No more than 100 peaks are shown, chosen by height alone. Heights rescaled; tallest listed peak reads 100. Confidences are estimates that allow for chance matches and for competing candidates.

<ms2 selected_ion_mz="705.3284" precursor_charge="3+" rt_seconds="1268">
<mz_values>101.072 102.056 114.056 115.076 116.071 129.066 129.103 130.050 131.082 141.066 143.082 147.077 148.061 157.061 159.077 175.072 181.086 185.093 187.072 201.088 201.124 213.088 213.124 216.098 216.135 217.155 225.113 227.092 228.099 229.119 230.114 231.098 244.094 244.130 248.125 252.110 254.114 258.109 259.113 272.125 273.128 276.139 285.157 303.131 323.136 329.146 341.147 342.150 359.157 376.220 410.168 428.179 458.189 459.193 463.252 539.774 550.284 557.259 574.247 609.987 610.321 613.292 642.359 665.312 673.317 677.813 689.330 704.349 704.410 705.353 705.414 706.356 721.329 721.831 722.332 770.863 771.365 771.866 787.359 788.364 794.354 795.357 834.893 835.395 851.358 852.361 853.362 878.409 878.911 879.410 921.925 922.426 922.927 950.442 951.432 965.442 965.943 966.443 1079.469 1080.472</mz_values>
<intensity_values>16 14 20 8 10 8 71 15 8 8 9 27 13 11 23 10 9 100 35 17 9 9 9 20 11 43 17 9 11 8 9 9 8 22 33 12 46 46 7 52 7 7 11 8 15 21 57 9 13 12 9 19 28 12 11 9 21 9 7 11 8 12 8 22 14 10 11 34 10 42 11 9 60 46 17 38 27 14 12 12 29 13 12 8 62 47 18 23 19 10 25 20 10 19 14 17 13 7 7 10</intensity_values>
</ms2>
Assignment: (ac)-AASSSQVSEM(ox)KGVEDSSKTQ, firm
Molecular formula: C83H140N24O38S | Theoretical neutral mass: 2112.9481 Da | Mass error: +7.2 ppm | Matched intensity: 60% | Backbone bonds with an ion: 18 of 19 | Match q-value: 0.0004 | Protein match: Proline-rich transmembrane protein 2 (Prrt2, E9PUL5) | Protein positions: 2-21 | Observed mass: 2112.963 Da
Fragment matches: Q immonium = 101.072, E immonium = 102.056, b1 = 114.056, y1-H2O = 129.066, y1-NH3 = 130.050, int(AS-CO) = 131.082, int(AS-H2O) = 141.066, y1 = 147.077, int(SS-H2O) = 157.061, int(AS) = 159.077, int(SS) = 175.072, b2 = 185.093, int(VE-CO) = 201.124, int(SQ) = 216.098, int(SK) = 216.135, int(VE) = 229.119, y2-H2O = 230.114, y2-NH3 = 231.098, a3 = 244.130, y2 = 248.125, b3-H2O = 254.114, b3 = 272.125, b3 isotope = 273.128, int(M(ox)K) = 276.139, int(SSQ) = 303.131, b4-H2O = 341.147, b4-H2O isotope = 342.150, b4 = 359.157, y3 = 376.220, b5-H2O = 428.179, y4 = 463.252, y10++ = 539.774, y5 = 550.284, b6 = 574.247, y11++ = 613.292, y6 = 665.312, b7 = 673.317, y12++ = 677.813, y13-CH4SO++ = 689.330, y13++ = 721.329, y13++ isotope = 721.831, y13++ 2nd isotope = 722.332, y14++ = 770.863, y14++ isotope = 771.365, y14++ 2nd isotope = 771.866, y7 = 794.354, y7 isotope = 795.357, y15++ = 834.893, y15++ isotope = 835.395, y16++ = 878.409, y16++ isotope = 878.911, y16++ 2nd isotope = 879.410, y17++ = 921.925, y17++ isotope = 922.426, y17++ 2nd isotope = 922.927, y9 = 950.442, y18++ = 965.442, y18++ isotope = 965.943, y18++ 2nd isotope = 966.443
Probably co-isolated: DAAAEVPSRDTM(ox)E [z=2] - y1 = 148.061, b2 = 187.072, b3 = 258.109, b4 = 329.146, b5 = 458.189, b6 = 557.259, y7 = 851.358, y9 = 1079.469

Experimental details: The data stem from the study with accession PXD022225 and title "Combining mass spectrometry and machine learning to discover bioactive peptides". The analysed material came from Mus musculus. Sample conditions: material: brain; strain: C57BL/KS; genotype: Lepr db/+; health: lean control; time: age 15 weeks. The samples were not digested with a protease. Dissociation method: HCD.